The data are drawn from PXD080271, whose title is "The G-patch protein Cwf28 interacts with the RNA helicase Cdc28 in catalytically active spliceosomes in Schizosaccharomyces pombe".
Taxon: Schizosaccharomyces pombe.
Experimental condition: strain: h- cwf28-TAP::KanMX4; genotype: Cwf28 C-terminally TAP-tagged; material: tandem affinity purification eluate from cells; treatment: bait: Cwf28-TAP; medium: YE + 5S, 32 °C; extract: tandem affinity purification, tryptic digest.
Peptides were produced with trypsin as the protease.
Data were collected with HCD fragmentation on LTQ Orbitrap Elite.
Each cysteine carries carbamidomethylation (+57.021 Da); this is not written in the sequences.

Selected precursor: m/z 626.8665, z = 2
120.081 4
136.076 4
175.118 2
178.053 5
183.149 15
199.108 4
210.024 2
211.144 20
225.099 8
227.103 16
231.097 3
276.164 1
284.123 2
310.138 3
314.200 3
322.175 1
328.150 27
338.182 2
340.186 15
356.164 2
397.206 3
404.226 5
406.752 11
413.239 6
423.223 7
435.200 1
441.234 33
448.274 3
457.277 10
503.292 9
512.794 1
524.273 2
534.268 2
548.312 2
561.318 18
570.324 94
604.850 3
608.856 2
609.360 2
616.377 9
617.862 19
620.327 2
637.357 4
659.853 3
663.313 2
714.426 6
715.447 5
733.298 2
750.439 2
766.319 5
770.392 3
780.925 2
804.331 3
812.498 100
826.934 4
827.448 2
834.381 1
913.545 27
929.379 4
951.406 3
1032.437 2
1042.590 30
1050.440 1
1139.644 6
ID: LPETPVIVQTR
P(correct): 0.99
Calculated monoisotopic mass: 1251.7187 Da
Precursor error: -0.2 ppm
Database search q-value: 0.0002
Source protein: Large ribosomal subunit protein uL15A (rpl2802, P36585)
Position in protein: 117-127
Organism: Schizosaccharomyces pombe
Residues whose order the peaks leave open: none
Explained peaks:
175.118	y1
183.149	a2
199.108	TP internal
211.144	b2
227.103	PE internal
231.097	ET internal
276.164	y2
310.138	PET-H2O internal
322.175	b3-H2O
328.150	PET internal
340.186	b3
404.226	y3
406.752	y7(2+)
413.239	a4
423.223	b4-H2O
441.234	b4
448.274	y8-H2O(2+)
457.277	y8(2+)
503.292	y4
512.794	y9-H2O(2+)
524.273	PETPV internal
561.318	y10-H2O(2+)
570.324	y10(2+)
609.360	a6
616.377	y5
617.862	parent-H2O(2+)
637.357	b6
715.447	y6
750.439	b7
812.498	y7
913.545	y8
1042.590	y9
1139.644	y10